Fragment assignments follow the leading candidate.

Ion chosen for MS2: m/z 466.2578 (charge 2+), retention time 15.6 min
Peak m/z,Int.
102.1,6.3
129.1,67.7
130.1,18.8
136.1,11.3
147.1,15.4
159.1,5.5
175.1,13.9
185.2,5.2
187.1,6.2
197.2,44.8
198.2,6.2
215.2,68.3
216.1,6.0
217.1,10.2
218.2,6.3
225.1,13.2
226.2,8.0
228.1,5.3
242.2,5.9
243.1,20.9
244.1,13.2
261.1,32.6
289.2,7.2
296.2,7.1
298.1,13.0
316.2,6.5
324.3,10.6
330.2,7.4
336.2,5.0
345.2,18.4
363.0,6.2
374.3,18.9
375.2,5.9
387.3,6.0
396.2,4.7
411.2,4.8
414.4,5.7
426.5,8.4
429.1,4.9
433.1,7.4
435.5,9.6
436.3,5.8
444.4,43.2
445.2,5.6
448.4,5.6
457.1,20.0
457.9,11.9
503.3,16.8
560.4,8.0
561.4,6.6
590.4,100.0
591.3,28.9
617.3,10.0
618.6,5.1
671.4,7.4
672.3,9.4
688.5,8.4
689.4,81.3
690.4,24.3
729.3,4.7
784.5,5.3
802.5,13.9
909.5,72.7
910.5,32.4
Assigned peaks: 147.1 y1 +K, 261.1 y2 +N, 374.3 y3 +I, 503.3 y4 +E, 590.4 y5 +S, 689.4 y6 +V, 345.2 y6++, 802.5 y7 +I, 243.1 b2 +EI, 129.1 y1-H2O, 672.3 y6-NH3, 784.5 y7-H2O, 225.1 b2-H2O, 324.3 b3-H2O, 411.2 b4-H2O, 102.1 a1, 215.2 a2, 457.1 parent-H2O++, 375.2 y3 iso1, 591.3 y5 iso1, 690.4 y6 iso1
Top candidate: EIVSEINK (prob. 0.99)
Mods: none
Formula: C40H70N10O15
Calculated mass: 930.5022 Da
Error: -1.2 ppm
Bonds covered: 7 of 7
From protein: Resolvase domain protein (Ccel_3078, B8I938)
Species: Ruminiclostridium cellulolyticum
Neutral mass: 930.501 Da
Order not shown by the fragments: none

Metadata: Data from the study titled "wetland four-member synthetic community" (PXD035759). The digesting enzyme was trypsin. Instrument = LTQ Orbitrap Elite; fragmentation = HCD. Expect fragment mass errors of up to 0.5 m/z.